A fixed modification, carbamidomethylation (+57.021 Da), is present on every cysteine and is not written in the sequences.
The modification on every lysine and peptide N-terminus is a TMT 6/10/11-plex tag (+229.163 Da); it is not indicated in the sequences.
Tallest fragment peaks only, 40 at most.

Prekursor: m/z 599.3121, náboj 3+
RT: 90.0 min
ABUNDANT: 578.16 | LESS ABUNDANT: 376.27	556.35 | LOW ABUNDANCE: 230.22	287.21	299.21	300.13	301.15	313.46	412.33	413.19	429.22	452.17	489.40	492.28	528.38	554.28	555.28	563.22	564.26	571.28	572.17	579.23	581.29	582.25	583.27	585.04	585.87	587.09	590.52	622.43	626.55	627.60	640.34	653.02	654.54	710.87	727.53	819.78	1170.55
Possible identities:
1. M[+15.9949]DVGGGCFTHIK, highly likely
Modified residues: oxidation on M1; Bonds covered: 5 of 11; Measured neutral mass: 1794.914 Da
Peak annotations: 376.27: y1, 489.40: y2, 492.28: b2, 585.87: b9++, 626.55: y3, 627.60: y3 isotope, 653.02: y10++, 654.54: b10++, 727.53: y4, 1170.55: b9

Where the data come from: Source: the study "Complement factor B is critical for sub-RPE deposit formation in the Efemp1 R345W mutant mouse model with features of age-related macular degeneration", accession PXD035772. Organism(s): Mus musculus. Cleavage enzyme: trypsin. For these measurements the instrument was Orbitrap Fusion Lumos and fragmentation was done by CID. Low-resolution MS/MS; allow 0.5 m/z on fragment masses.